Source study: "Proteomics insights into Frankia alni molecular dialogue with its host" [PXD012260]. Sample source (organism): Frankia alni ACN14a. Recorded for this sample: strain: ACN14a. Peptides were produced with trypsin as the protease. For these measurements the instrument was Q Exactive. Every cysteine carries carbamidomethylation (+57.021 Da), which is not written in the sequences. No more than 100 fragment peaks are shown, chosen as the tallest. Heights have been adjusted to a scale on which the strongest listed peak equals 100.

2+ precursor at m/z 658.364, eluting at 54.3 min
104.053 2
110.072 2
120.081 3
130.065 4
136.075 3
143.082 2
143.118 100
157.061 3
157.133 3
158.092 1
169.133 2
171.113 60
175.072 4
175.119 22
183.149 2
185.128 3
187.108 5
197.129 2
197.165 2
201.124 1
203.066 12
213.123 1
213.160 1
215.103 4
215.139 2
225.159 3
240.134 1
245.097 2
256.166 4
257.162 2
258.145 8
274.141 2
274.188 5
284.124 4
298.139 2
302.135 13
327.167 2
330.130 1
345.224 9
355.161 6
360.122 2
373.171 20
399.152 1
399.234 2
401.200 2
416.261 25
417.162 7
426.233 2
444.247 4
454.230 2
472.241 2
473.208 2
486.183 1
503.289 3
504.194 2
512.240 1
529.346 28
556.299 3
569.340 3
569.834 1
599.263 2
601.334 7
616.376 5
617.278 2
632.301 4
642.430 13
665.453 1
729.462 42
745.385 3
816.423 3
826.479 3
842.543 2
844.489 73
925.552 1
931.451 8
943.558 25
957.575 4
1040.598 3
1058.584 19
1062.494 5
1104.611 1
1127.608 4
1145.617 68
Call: AVSDVDSLIAAVR - near certain, 99%
Mods: none
Share of listed intensity explained: 85%
Backbone bonds with an ion: 11 of 12
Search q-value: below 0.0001
Taxon: Frankia alni
Observed mass: 1314.713 Da
Ion assignments:
143.082: internal-AA
143.118: a2+
157.133: internal-IA-CO
158.092: y1-NH3+
171.113: b2+
175.072: internal-SD-CO
175.119: y1+
185.128: internal-IA
187.108: internal-VS
201.124: internal-SL
203.066: internal-SD
215.103: internal-DV
240.134: b3-H2O+
256.166: internal-IAA
257.162: y2-NH3+
258.145: b3+
274.188: y2+
284.124: internal-VSD-H2O
302.135: internal-VSD
330.130: internal-DVD
345.224: y3+
355.161: b4-H2O+
373.171: b4+
399.234: y4-NH3+
401.200: internal-VSDV
416.261: y4+
417.162: internal-SDVD
444.247: a5+
454.230: b5-H2O+
472.241: b5+
529.346: y5+
642.430: y6+
729.462: y7+
826.479: y8-H2O+
844.489: y8+
925.552: y9-H2O+
943.558: y9+
1058.584: y10+
1127.608: y11-H2O+
1145.617: y11+